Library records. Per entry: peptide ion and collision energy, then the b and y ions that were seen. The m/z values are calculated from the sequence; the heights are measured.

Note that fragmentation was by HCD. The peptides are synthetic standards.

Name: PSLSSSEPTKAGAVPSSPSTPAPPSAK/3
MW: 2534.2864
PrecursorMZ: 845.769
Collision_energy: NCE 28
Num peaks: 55
147.113 30 y1
185.092 234 b2
218.150 16 y2
298.176 107 b3
305.182 9 y3
334.192 30 y7++
384.716 21 y8++
385.208 102 b4
402.235 48 y4
472.240 56 b5
476.759 157 y10++
499.287 506 y5
520.275 81 y11++
543.277 41 b11++
559.272 40 b6
570.325 37 y6
571.788 34 b12++
607.307 105 b13++
612.317 955 y13++
656.841 190 b14++
661.851 69 y14++
667.377 435 y7
688.315 382 b7
697.370 13 y15++
705.367 29 b15++
748.883 26 b16++
768.425 76 y8
785.368 30 b8
792.399 63 b17++
855.457 85 y9
884.442 20 b19++
886.415 56 b9
924.497 137 y20++
934.965 16 b20++
952.510 530 y10
989.018 17 y21++
1014.510 37 b10
1039.542 140 y11
1067.537 17 b23++
1076.050 56 y23++
1085.547 24 b11
1119.566 121 y24++
1126.574 133 y12
1142.569 21 b12
1176.108 55 y25++
1213.606 172 b13
1219.624 44 y26++
1223.627 999 y13
1312.674 510 b14
1322.695 23 y14
1393.732 14 y15
1450.754 27 y16
1496.759 14 b16
1521.791 18 y17
1583.791 36 b17

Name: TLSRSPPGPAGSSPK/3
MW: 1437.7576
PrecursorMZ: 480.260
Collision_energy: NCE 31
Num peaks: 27
147.113 107 y1
215.139 145 b2
244.166 205 y2
273.156 31 b5++
321.682 149 b6++
322.174 477 y7++
331.198 64 y3
370.208 30 b7++
398.719 33 b8++
399.211 52 y9++
418.230 26 y4
447.246 37 b9++
447.738 98 y10++
458.272 31 b4
475.251 242 y5
482.764 16 b10++
511.275 33 b11++
545.304 154 b5
546.288 262 y6
569.304 29 y12++
612.820 999 y13++
643.341 236 y7
669.362 131 y14++
700.362 285 y8
796.431 359 b8
797.415 288 y9
894.468 15 y10

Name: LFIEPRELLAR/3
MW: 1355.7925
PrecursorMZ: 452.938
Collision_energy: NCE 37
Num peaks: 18
175.119 202 y1
246.156 30 y2
261.160 93 b2
359.240 31 y3
374.244 2 b3
379.238 13 y6++
427.764 999 y7++
443.245 2 b7++
472.324 56 y4
492.285 45 y8++
548.827 370 y9++
601.367 77 y5
622.362 285 y10++
757.468 2 y6
854.521 7 y7
885.483 6 b7
983.563 1 y8
998.567 10 b8

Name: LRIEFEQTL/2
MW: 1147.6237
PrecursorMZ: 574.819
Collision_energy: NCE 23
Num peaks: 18
132.102 197 y1
233.150 656 y2
270.192 60 b2
330.197 7 b5++
361.208 73 y3
383.277 24 b3
394.719 100 b6++
458.748 265 b7++
490.251 28 y4
509.272 664 b8++
512.319 155 b4
637.319 34 y5
659.388 225 b5
788.430 448 b6
879.446 19 y7
916.489 999 b7
1017.536 285 b8
1035.547 7 y8

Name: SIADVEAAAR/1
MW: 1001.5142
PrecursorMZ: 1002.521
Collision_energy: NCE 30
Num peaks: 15
175.119 639 y1
201.123 47 b2
246.156 36 y2
272.160 29 b3
317.193 45 y3
387.187 127 b4
388.230 345 y4
486.256 43 b5
517.273 32 y5
615.298 52 b6
616.341 999 y6
686.336 69 b7
731.368 44 y7
757.373 33 b8
802.405 21 y8

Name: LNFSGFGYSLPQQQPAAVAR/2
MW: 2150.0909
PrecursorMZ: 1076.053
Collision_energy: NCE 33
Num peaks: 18
175.119 70 y1
228.134 182 b2
246.156 80 y2
345.224 75 y3
375.203 57 b3
416.262 37 y4
533.294 29 y10++
584.352 314 y6
666.325 39 b6
712.410 93 y7
840.469 56 y8
1065.580 999 y10
1178.664 127 y11
1265.696 234 y12
1428.759 70 y13
1485.781 187 y14
1632.849 51 y15
1689.871 36 y16

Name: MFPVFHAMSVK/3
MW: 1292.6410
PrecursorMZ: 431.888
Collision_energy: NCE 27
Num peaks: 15
147.113 186 y1
246.181 46 y2
279.116 165 b2
333.213 76 y3
336.679 122 y6++
410.213 211 y7++
459.747 143 y8++
464.254 97 y4
508.273 999 y9++
535.291 245 y5
581.807 119 y10++
672.350 256 y6
819.418 628 y7
918.487 150 y8
1015.539 10 y9

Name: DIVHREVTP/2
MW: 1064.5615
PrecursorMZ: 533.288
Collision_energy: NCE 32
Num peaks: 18
116.071 999 y1
217.118 444 y2
229.118 427 b2
311.177 73 b5++
328.187 46 b3
369.698 187 y6++
375.698 406 b6++
419.233 233 y7++
425.233 562 b7++
465.246 49 b4
475.756 703 b8++
601.330 148 y5
621.347 93 b5
738.389 429 y6
750.389 123 b6
837.458 292 y7
849.458 253 b7
950.505 192 b8